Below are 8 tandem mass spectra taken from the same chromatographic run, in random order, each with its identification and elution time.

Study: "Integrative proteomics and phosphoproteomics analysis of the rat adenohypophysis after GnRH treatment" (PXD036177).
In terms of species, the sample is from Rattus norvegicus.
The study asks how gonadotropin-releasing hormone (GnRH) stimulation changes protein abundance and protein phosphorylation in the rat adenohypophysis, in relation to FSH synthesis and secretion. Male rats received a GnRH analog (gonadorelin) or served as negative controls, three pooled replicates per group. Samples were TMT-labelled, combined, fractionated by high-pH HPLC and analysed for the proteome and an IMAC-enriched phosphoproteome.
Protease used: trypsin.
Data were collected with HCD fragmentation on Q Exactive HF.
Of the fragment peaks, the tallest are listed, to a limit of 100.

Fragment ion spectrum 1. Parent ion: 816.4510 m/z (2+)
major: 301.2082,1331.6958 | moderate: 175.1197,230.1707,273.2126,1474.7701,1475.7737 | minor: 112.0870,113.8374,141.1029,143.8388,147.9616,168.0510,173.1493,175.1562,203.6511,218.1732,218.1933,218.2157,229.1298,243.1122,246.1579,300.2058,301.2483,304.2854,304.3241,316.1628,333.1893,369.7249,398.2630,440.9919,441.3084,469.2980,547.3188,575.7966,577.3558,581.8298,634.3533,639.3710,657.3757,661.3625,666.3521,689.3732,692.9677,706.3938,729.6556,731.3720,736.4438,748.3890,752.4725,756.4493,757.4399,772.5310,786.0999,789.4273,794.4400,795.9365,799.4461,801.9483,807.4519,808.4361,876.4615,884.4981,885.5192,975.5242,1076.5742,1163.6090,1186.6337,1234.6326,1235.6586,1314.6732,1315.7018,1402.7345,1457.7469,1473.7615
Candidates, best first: {"[+229.1629]-APASTVQNSTISAR": 0.99}
Peak labels: 175.1197 y1, 246.1579 y2, 333.1893 y3, 547.3188 y5, 634.3533 y6, 748.3890 y7, 876.4615 y8, 975.5242 y9, 1076.5742 y10, 1163.6090 y11, 1234.6326 y12, 1331.6958 y13, 666.3521 y13++, 301.2082 b1, 398.2630 b2, 469.2980 b3, 657.3757 b5, 756.4493 b6, 884.4981 b7, 1186.6337 b10, 229.1298 y2-NH3, 316.1628 y3-NH3, 731.3720 y7-NH3, 1314.6732 y13-NH3, 639.3710 b5-H2O, 273.2126 a1, 441.3084 a3, 807.4519 parent-H2O++, 112.0870 Imm-R-NH3, 230.1707 whole tag
Recorded at 20.6 min

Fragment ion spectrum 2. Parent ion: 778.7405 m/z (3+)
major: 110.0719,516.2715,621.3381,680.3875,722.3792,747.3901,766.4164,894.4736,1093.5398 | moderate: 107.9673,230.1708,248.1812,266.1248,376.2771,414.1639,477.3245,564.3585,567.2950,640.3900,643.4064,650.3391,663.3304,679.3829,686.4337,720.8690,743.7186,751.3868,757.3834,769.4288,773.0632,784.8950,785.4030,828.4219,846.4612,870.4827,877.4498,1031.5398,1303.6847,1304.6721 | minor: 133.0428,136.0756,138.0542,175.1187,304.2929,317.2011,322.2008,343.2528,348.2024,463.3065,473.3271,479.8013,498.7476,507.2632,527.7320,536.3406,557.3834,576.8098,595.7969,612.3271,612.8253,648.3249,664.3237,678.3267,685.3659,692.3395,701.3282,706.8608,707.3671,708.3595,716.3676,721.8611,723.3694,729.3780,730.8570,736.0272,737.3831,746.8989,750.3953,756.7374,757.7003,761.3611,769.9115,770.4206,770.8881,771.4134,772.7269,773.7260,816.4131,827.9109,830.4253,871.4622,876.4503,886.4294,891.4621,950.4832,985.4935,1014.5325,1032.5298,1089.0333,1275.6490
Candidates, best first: {"[+229.1629]-SSYLPNSDPLHQSDTSK[+229.1629]": 0.99}
Peak labels: 376.2771 y1, 463.3065 y2, 564.3585 y3, 679.3829 y4, 766.4164 y5, 894.4736 y6, 1031.5398 y7, 516.2715 y7++, 621.3381 y9++, 722.3792 y11++, 827.9109 y13++, 317.2011 b1, 567.2950 b3, 680.3875 b4, 891.4621 b6, 1093.5398 b8, 1303.6847 b10, 720.8690 b11++, 784.8950 b12++, 828.4219 b13++, 876.4503 y6-H2O, 877.4498 y6-NH3, 507.2632 y7-H2O++, 612.3271 y9-H2O++, 612.8253 y9-NH3++, 770.8881 y12-NH3++, 772.7269 parent-H2O+++, 773.0632 parent-NH3+++, 266.1248 int. HQ, 348.2024 int. PLH, 414.1639 int. PNSD, 678.3267 int. PLHQSD, 110.0719 Imm-H, 136.0756 Imm-Y, 230.1708 whole tag, 785.4030 b12++ M+1
Recorded at 32.1 min

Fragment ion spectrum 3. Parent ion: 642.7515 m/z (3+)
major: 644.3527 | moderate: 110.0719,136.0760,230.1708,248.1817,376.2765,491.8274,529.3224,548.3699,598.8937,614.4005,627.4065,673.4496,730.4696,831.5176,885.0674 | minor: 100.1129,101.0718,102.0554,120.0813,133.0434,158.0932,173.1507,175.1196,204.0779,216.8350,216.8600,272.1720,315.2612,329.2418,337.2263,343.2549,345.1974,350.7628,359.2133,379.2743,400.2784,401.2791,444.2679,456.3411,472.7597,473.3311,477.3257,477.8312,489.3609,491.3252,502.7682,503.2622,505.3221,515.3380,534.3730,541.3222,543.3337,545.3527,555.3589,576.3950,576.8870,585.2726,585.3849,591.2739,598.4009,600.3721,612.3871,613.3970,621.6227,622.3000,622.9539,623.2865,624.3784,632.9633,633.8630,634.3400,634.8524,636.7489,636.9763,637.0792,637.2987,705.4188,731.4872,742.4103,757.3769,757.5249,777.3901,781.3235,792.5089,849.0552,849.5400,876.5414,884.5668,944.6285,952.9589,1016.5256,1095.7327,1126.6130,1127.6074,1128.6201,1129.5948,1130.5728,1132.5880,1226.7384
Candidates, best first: {"[+229.1629]-LK[+229.1629]GPQITGPSLK[+229.1629]": 0.99}
Peak labels: 376.2765 y1, 489.3609 y2, 576.3950 y3, 673.4496 y4, 337.2263 y4++, 730.4696 y5, 831.5176 y6, 1226.7384 y10, 792.5089 y11++, 343.2549 b1, 350.7628 b2++, 379.2743 b3++, 491.8274 b5++, 1095.7327 b6, 548.3699 b6++, 598.8937 b7++, 627.4065 b8++, 315.2612 a1, 636.7489 parent-H2O+++, 637.0792 parent-NH3+++, 101.0718 Imm-Q, 230.1708 whole tag
Recorded at 37.5 min

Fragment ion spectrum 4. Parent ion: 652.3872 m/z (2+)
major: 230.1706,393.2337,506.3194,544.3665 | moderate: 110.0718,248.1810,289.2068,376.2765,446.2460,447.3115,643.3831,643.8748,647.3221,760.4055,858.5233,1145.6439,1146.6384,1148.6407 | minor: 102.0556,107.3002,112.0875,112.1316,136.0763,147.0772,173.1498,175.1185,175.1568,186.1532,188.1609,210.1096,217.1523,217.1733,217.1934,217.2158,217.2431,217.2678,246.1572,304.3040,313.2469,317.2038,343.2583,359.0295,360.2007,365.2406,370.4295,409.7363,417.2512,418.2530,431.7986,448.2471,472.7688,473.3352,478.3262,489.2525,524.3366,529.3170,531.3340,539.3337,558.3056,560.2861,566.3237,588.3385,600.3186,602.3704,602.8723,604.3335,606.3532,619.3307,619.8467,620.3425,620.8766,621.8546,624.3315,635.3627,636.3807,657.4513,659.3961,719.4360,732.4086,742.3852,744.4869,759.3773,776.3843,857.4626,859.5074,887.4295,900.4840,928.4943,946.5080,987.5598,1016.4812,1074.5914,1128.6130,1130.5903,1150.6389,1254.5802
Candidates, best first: {"[+229.1629]-SENSLPAK[+229.1629]": 0.99}
Peak labels: 376.2765 y1, 447.3115 y2, 544.3665 y3, 657.4513 y4, 744.4869 y5, 858.5233 y6, 987.5598 y7, 317.2038 b1, 446.2460 b2, 560.2861 b3, 647.3221 b4, 760.4055 b5, 857.4626 b6, 928.4943 b7, 742.3852 b5-H2O, 289.2068 a1, 418.2530 a2, 619.3307 a4, 732.4086 a5, 643.3831 parent-H2O++, 643.8748 parent-NH3++, 102.0556 Imm-E, 230.1706 whole tag
Recorded at 22.3 min

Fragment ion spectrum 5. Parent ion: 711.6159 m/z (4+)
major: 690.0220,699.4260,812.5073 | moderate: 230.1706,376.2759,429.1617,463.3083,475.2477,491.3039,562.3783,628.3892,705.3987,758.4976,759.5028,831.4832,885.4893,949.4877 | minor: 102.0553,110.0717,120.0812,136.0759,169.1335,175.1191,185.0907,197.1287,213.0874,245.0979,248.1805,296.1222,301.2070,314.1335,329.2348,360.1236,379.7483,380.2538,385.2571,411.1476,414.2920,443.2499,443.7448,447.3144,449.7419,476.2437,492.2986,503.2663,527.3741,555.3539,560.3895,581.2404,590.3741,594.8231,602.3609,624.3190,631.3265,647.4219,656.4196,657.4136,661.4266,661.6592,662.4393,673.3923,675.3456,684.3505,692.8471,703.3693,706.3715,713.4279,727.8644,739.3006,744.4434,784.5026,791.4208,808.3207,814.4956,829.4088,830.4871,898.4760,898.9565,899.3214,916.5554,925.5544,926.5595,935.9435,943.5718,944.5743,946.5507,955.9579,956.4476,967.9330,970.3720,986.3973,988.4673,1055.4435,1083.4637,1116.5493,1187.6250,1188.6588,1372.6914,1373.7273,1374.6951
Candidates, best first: {"[+229.1629]-AIVDALPPPC[+57.0215]ESAC[+57.0215]ALPM[+15.9949]DVDK[+229.1629]": 0.99}
Peak labels: 376.2759 y1, 491.3039 y2, 590.3741 y3, 705.3987 y4, 949.4877 y6, 475.2477 y6++, 301.2070 b1, 414.2920 b2, 628.3892 b4, 699.4260 b5, 812.5073 b6, 885.4893 y6-CH4SO, 443.2499 y6-CH4SO++, 360.1236 int. PM[+15.9949]D, 581.2404 int. PPPC[+57.0215]E, 102.0553 Imm-E, 230.1706 whole tag
Recorded at 46.8 min

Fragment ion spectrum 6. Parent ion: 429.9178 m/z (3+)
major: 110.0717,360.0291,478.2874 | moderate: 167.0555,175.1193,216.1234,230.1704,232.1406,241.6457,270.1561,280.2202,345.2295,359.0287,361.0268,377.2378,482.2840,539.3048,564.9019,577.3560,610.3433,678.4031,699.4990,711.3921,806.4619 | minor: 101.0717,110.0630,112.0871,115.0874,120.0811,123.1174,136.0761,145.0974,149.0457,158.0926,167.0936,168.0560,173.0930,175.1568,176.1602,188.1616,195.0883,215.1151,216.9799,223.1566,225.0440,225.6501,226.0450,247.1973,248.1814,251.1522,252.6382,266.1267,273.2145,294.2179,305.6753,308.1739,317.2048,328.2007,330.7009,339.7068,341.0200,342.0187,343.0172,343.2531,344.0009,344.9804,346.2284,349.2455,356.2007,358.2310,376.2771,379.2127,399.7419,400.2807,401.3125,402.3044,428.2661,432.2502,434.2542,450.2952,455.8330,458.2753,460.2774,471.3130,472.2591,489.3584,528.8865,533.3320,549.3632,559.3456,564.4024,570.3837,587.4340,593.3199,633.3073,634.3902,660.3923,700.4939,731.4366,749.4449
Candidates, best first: {"[+229.1629]-FTVTAGHLGR": 0.99}
Peak labels: 175.1193 y1, 232.1406 y2, 482.2840 y4, 241.6457 y4++, 539.3048 y5, 270.1561 y5++, 610.3433 y6, 305.6753 y6++, 711.3921 y7, 356.2007 y7++, 377.2378 b1, 478.2874 b2, 577.3560 b3, 678.4031 b4, 749.4449 b5, 806.4619 b6, 158.0926 y1-NH3, 215.1151 y2-NH3, 328.2007 y3-NH3, 593.3199 y6-NH3, 460.2774 b2-H2O, 559.3456 b3-H2O, 660.3923 b4-H2O, 731.4366 b5-H2O, 349.2455 a1, 450.2952 a2, 549.3632 a3, 145.0974 int. TA-CO, 167.0936 int. GH-CO, 173.0930 int. TA, 195.0883 int. GH, 223.1566 int. HL-CO, 251.1522 int. HL, 266.1267 int. AGH, 308.1739 int. GHL, 379.2127 int. AGHL, 110.0717 Imm-H, 112.0871 Imm-R-NH3, 120.0811 Imm-F, 230.1704 whole tag
Recorded at 28.9 min

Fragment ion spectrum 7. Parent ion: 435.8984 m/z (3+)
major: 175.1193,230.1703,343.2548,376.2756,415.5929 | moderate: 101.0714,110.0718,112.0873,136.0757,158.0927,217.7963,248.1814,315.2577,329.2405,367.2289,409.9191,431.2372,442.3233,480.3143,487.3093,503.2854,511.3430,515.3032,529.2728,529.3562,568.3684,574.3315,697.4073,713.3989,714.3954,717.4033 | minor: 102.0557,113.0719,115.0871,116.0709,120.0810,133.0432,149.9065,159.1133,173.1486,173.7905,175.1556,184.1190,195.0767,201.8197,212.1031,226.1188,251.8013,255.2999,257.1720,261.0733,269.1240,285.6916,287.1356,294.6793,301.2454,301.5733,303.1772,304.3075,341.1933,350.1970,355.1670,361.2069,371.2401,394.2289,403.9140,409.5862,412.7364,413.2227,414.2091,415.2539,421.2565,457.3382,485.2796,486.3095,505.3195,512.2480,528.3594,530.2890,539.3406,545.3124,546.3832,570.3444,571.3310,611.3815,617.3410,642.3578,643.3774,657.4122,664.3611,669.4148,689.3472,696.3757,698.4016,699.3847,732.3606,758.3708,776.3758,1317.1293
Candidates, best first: {"[+229.1629]-MAAADSVQQR": 0.99}
Peak labels: 175.1193 y1, 303.1772 y2, 431.2372 y3, 617.3410 y5, 732.3606 y6, 361.2069 b1, 503.2854 b3, 574.3315 b4, 689.3472 b5, 776.3758 b6, 158.0927 y1-NH3, 413.2227 y3-H2O, 414.2091 y3-NH3, 485.2796 b3-H2O, 758.3708 b6-H2O, 101.0714 Imm-Q, 112.0873 Imm-R-NH3, 230.1703 whole tag
Recorded at 16.7 min

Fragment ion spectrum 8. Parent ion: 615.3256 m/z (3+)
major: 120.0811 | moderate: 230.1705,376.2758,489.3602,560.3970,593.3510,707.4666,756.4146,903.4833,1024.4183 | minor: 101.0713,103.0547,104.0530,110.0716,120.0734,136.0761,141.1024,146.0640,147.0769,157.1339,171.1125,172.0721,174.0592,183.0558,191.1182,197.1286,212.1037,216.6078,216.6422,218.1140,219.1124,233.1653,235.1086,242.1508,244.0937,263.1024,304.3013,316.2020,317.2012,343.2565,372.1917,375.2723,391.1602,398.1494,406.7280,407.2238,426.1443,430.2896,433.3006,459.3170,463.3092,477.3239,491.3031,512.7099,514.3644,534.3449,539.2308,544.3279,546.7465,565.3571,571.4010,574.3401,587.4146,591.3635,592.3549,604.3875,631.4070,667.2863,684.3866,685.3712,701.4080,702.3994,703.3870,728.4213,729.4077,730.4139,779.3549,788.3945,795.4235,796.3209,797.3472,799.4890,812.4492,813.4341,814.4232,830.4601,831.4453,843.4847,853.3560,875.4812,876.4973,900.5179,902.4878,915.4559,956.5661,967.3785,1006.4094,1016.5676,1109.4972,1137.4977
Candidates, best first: {"[+42.0106]-MDHLQEGNGIFALK[+229.1629]": 0.99}
Peak labels: 376.2758 y1, 489.3602 y2, 560.3970 y3, 707.4666 y4, 174.0592 b1, 426.1443 b3, 539.2308 b4, 667.2863 b5, 796.3209 b6, 853.3560 b7, 1024.4183 b9, 512.7099 b9++, 1137.4977 b10, 701.4080 y11-NH3++, 1006.4094 b9-H2O, 146.0640 a1, 398.1494 a3, 1109.4972 a10, 171.1125 int. GI, 172.0721 int. GN, 191.1182 int. FA-CO, 219.1124 int. FA, 242.1508 int. LQ, 101.0713 Imm-Q, 104.0530 Imm-M, 110.0716 Imm-H, 120.0811 Imm-F, 230.1705 whole tag
Recorded at 47.7 min